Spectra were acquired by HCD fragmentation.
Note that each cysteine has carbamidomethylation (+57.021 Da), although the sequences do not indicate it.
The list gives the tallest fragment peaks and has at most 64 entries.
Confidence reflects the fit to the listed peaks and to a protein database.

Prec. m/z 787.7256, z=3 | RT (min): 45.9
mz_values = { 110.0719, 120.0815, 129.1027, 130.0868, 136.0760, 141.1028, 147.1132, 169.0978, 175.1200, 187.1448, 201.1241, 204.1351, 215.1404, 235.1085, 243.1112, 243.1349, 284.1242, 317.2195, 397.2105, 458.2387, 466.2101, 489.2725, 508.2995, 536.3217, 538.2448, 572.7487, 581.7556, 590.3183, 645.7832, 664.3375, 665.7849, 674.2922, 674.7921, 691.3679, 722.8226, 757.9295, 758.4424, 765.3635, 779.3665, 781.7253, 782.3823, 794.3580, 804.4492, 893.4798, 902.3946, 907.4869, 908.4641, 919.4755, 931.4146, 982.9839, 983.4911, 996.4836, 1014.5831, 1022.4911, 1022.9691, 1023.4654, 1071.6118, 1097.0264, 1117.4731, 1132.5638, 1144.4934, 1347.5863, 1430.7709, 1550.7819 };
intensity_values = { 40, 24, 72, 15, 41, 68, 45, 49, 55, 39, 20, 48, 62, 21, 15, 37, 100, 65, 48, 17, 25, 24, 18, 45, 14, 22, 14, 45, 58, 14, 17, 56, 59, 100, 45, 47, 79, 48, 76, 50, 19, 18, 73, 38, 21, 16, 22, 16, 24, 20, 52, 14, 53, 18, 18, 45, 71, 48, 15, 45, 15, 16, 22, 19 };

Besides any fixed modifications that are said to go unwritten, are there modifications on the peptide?
No, none.

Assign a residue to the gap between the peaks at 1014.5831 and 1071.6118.
The gap comes to 57.0287. The residue that fits is glycine (G), residue mass 57.0215.

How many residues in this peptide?
Its length is 23 residues.

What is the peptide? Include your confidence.
  PADLMEHHSGSQGPLLTTGDLGK (almost certain, 99%)

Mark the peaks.
y7 at 691.3679, b3 at 284.1242, b15²⁺ at 779.3665, y8 at 804.4492, y1-H2O at 129.1027, y11 at 1071.6118, a2 at 141.1028, y3 at 317.2195, internal-LT at 215.1404, b13²⁺ 13C at 674.7921, b12²⁺ at 645.7832, b13²⁺ at 674.2922, y10 at 1014.5831, precursor-H2O³⁺ at 781.7253, b2 at 169.0978, b4 at 397.2105, y21²⁺ at 1097.0264, y2 at 204.1351, y22²⁺ at 1132.5638, y1 at 147.1132, y6 at 590.3183, b14²⁺ at 722.8226, imm. H at 110.0719, internal-LT-CO at 187.1448, b8²⁺ at 466.2101, y5 at 489.2725, b8 at 931.4146, y18-H2O²⁺ at 908.4641, y15 at 1430.7709, b11-H2O²⁺ at 572.7487, y19²⁺ at 982.9839, y16-NH3 at 1550.7819, b7 at 794.3580, b20²⁺ at 1022.9691, b13-NH3²⁺ at 665.7849, b13 at 1347.5863, b11-H2O at 1144.4934, y1-NH3 at 130.0868, b11²⁺ at 581.7556, b10²⁺ at 538.2448

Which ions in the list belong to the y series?
y1, y2, y3, y5, y6, y7, y8, y10, y11, y15, y19, y21 and y22.